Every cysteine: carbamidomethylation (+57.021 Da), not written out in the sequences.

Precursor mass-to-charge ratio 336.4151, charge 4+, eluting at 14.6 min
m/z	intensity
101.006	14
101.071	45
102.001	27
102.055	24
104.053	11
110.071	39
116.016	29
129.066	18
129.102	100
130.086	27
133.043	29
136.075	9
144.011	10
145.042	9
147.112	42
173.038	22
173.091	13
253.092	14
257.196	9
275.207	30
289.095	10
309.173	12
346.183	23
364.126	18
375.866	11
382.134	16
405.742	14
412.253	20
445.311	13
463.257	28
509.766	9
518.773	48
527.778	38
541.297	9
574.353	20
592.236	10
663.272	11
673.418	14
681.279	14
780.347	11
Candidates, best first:
1) CGAEDHVEAVKK (firm)
Mods: only the fixed ones
Calculated monoisotopic mass: 1341.6347 Da
Precursor mass error: -2.5 ppm
Bond coverage: 9 of 11
Protein's organism: Homo sapiens
Neutral mass: 1341.631 Da
Order taken from the database: C1-G2, A9-V10
Ion assignments:
- 129.10: y1-H2O
- 518.77: y9-H2O^2+
- 101.07: internal GA-CO
- 147.11: y1
- 110.07: H immonium
- 527.78: y9^2+
- 275.21: y2
- 133.04: a1
- 463.26: y8^2+
- 130.09: y1-NH3
- 102.06: E immonium
- 574.35: y5
- 129.07: internal GA
- 364.13: internal EDH-H2O
- 382.13: internal EDH
- 673.42: y6
- 253.09: internal DH
- 405.74: y7^2+
- 445.31: y4
- 309.17: y8^3+
- 375.87: y10^3+
- 289.10: b3
- 257.20: y2-H2O

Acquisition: Sample species: Homo sapiens. Sample conditions: extract: whole proteome; method: triplex SILAC (light/medium/heavy), basic reversed-phase fractionation, Q Exactive; silac mix: light lenalidomide 1 uM, medium lenalidomide 10 uM, heavy DMSO; fraction: 07. The peptides result from digestion with trypsin. Ions fragmented via HCD.